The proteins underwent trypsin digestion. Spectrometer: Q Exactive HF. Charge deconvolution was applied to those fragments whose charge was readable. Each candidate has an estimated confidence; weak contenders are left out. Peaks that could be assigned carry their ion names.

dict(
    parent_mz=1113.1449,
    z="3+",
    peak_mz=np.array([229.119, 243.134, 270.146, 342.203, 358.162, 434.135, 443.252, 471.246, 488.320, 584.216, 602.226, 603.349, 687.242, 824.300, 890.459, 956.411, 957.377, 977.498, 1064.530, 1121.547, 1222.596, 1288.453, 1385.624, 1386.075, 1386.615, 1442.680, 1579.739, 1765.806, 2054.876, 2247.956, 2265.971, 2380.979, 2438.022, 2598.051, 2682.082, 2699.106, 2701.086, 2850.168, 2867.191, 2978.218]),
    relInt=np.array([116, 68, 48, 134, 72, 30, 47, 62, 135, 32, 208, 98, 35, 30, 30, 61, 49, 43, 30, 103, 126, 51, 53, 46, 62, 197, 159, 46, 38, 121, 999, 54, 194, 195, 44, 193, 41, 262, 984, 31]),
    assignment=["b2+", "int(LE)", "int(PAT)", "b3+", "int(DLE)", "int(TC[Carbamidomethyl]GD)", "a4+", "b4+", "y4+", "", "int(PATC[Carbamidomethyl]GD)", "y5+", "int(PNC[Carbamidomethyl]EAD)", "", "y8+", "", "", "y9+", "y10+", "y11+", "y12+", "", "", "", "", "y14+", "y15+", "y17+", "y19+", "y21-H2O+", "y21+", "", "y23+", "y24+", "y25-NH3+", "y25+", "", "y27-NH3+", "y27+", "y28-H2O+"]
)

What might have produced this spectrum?
LDLEPATC[Carbamidomethyl]GDPNC[Carbamidomethyl]EADHGYTGSSTADDLSLR
Posterior probability: 0.99